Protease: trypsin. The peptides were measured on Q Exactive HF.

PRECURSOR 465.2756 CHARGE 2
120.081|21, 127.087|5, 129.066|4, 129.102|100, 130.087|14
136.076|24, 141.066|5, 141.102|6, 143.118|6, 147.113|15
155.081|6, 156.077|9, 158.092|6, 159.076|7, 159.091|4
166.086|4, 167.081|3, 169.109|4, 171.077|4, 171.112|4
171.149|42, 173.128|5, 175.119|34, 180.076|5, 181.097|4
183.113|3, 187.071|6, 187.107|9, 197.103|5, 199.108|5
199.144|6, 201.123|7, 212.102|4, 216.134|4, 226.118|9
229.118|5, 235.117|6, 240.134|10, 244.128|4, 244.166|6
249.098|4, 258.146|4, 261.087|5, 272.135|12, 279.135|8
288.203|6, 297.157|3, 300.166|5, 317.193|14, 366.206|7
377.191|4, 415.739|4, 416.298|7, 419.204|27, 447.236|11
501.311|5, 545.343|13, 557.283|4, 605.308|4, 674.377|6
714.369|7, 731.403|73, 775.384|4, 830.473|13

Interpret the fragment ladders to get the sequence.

With a charge of 2+, the precursor at m/z 465.2756 amounts to 928.537 Da as a neutral molecule.

The y ladder begins at 19.018 (water plus a proton) and is read from the C-terminus:
y1 175.119: +156.101 = R
y2 288.203: +113.084 = L/I
y3 416.298: +128.095 = K
y4 545.343: +129.045 = E
y5 674.377: +129.034 = E
y6 731.403: +57.026 = G
y7 830.473: +99.070 = V
From the final y ion to the full peptide (MH+): 99.07 = V

Answer: the peptide is VVGEEKLR, with calculated mass 928.534 Da. Telling L from I takes more than these masses.

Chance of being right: 99%
Ion assignments: 158.092 = y1-NH3, 171.149 = a2, 175.119 = y1, 199.144 = b2, 288.203 = y2, 366.206 = y6^2, 415.739 = y7^2, 416.298 = y3, 545.343 = y4, 674.377 = y5, 731.403 = y6, 830.473 = y7